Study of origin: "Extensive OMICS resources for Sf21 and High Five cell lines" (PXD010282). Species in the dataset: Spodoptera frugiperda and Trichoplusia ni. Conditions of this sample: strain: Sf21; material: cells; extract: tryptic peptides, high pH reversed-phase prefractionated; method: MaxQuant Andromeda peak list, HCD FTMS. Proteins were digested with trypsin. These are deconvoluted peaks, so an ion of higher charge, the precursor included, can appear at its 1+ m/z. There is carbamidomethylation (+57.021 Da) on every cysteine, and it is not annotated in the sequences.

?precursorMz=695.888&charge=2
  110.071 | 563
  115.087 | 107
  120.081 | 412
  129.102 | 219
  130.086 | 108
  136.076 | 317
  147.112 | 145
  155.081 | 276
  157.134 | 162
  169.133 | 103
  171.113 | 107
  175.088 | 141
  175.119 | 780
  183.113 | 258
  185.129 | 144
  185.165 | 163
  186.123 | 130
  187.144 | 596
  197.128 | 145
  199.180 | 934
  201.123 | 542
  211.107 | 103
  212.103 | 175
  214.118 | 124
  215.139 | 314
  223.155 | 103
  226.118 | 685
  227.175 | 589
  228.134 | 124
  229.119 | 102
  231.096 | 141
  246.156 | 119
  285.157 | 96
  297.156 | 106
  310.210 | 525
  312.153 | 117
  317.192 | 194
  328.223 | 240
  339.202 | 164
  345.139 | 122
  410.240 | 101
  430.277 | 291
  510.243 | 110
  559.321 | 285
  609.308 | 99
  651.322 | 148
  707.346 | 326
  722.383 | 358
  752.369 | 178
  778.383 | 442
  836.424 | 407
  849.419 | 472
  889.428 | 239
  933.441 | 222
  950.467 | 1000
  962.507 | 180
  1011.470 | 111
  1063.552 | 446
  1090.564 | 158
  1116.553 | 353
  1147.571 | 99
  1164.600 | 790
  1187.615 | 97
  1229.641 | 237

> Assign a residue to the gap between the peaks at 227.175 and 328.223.
The spacing comes out at 101.048. That corresponds to threonine (T), residue mass 101.048.

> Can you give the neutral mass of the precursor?
That works out to 1389.761 Da: (m/z − 1.00728) × 2.

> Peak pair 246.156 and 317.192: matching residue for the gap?
The peaks are 71.036 apart, matching alanine (A) with residue mass 71.037.

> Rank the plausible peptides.
LLTLNNYELAAR
Certainty: almost certain
Next best: none close

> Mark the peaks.
y1 (175.12), y2 (246.16), y3 (317.19), y4 (430.28), y5 (559.32), y6 (722.38), y7 (836.42), y8 (950.47), y9 (1063.55), y10 (1164.60), b2 (227.18), b3 (328.22), y8-NH3 (933.44), y10-NH3 (1147.57), b3-H2O (310.21), a2 (199.18), int(LA-CO) (157.13), int(LA) (185.13), int(LT-CO) (187.14), int(LT-H2O) (197.13), int(LT) (215.14), int(LN) (228.13), Y immonium (136.08)

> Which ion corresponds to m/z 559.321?
m/z 559.321: y5, the last 5 residues (ELAAR), charge 1+.

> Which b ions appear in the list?
b2 and b3.

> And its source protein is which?
28S ribosomal protein S27, mitochondrial (LOC118263312, A0A9R0CW00, Spodoptera frugiperda), residues 150 to 161; it is shared, with other genes numbering 1.

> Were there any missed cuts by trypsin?
None present.